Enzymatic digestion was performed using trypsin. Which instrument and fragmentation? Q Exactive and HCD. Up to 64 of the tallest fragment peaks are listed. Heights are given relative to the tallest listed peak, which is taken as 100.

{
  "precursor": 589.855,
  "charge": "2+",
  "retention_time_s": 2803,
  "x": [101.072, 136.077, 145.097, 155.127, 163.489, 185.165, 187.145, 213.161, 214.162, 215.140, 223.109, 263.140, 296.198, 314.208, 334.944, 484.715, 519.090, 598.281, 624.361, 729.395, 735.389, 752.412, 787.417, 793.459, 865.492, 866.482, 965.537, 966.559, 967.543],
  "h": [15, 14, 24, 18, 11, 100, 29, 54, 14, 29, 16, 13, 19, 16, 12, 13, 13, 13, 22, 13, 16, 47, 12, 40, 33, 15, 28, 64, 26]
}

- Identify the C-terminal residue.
  K = lysine.

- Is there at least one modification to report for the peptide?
  Yes. Modification(s): a heavy SILAC label on K10.

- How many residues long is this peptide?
  A total of 10 residues.

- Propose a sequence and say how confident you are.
  VLTLQNNQLK[+8.0142] (0.99)

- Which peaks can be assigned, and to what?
  - Q immonium, 101.07
- y1, 155.13
- a2, 185.17
- LT-CO internal, 187.15
- b2, 213.16
- LT internal, 215.14
- b3-H2O, 296.20
- b3, 314.21
- y5, 624.36
- y6-NH3, 735.39
- y6, 752.41
- y7, 865.49
- y8, 966.56

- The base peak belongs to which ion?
  m/z 185.165 corresponds to a2, i.e. the first 2 residues (VL), charge 1+, minus CO.

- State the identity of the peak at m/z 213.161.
  You are looking at b2 at m/z 213.161, which corresponds to the first 2 residues (VL), charge 1+.